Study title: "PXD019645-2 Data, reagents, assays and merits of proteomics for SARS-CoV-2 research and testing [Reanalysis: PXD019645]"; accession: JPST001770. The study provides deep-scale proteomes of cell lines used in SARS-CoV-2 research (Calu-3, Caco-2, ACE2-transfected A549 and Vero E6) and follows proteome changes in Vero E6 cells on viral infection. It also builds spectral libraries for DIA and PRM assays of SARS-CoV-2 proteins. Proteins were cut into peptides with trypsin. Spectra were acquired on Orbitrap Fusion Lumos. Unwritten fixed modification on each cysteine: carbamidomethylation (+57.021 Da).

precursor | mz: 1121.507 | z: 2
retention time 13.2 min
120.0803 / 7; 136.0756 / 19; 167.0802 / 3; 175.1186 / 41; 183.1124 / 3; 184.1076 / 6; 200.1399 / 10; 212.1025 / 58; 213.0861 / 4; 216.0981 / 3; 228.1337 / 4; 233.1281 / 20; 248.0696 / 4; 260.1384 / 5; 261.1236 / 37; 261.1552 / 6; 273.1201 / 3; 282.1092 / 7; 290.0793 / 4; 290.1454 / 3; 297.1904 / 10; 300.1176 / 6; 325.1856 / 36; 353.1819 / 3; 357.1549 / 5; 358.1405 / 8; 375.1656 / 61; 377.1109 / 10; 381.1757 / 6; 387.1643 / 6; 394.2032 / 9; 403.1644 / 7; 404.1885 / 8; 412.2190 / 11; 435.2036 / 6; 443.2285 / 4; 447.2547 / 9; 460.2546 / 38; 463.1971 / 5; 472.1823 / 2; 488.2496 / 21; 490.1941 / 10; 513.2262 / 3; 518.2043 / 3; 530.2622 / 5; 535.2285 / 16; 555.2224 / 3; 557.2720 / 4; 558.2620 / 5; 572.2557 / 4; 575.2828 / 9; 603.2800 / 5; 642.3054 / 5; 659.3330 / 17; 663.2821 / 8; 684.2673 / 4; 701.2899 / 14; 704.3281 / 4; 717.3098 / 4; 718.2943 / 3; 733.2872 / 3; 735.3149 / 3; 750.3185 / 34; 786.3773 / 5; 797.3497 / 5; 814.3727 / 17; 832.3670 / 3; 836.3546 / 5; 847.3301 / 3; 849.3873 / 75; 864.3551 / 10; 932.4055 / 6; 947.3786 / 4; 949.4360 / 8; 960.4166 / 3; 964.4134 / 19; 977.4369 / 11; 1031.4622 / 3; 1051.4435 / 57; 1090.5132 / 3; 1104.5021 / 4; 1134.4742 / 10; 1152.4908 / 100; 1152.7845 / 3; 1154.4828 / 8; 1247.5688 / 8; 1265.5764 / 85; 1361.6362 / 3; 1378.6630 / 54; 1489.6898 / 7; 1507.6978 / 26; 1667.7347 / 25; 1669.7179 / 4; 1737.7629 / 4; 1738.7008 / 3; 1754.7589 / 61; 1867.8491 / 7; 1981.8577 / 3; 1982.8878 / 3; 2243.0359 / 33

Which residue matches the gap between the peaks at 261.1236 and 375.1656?
The spacing comes out at 114.0420. That corresponds to asparagine (N), residue mass 114.0429.

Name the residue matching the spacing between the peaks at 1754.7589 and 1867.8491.
A residue mass of 113.0841, that of leucine or isoleucine (L/I), matches the observed gap of 113.0902.

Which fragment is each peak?
1152.4908 [y10+], 1265.5764 [y11+], 849.3873 [y7+], 1754.7589 [y15+], 375.1656 [b3+], 212.1025 [int PN], 1051.4435 [y9+], 1378.6630 [y12+], 175.1186 [y1+], 460.2546 [a4+], 261.1236 [b2+], 325.1856 [int PNI], 750.3185 [y6+], 1507.6978 [y13+], 1667.7347 [y14+], 488.2496 [b4+], 233.1281 [a2+], 136.0756 [imm Y], 964.4134 [y8+], 535.2285 [y4+], 701.2899 [int PNISCE], 977.4369 [b8+], 412.2190 [int PNIS], 1134.4742 [y10-H2O+], 490.1941 [int ISCE], 377.1109 [int SCE], 864.3551 [b7+], 200.1399 [int NI-CO], 575.2828 [b5+], 358.1405 [b3-NH3+], 404.1885 [y3+], 1247.5688 [y11-H2O+], 663.2821 [y5+], 403.1644 [int CEL], 1867.8491 [y16+], 1489.6898 [y13-H2O+], 387.1643 [y3-NH3+], 184.1076 [int PN-CO], 836.3546 [a7+], 357.1549 [b3-H2O+], 290.0793 [int CE], 228.1337 [int NI], 248.0696 [int SC], 557.2720 [b5-H2O+], 947.3786 [y8-NH3+], 733.2872 [y6-NH3+], 847.3301 [b7-NH3+], 1090.5132 [b9+], 273.1201 [y2-NH3+], 290.1454 [y2+], 518.2043 [y4-NH3+], 832.3670 [y7-NH3+], 1361.6362 [y12-NH3+], 735.3149 [b6+], 960.4166 [b8-NH3+], 1031.4622 [y18-NH3++], 216.0981 [int SQ]

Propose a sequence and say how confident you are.
  YPNISCELLTSDVSQMNDR	99%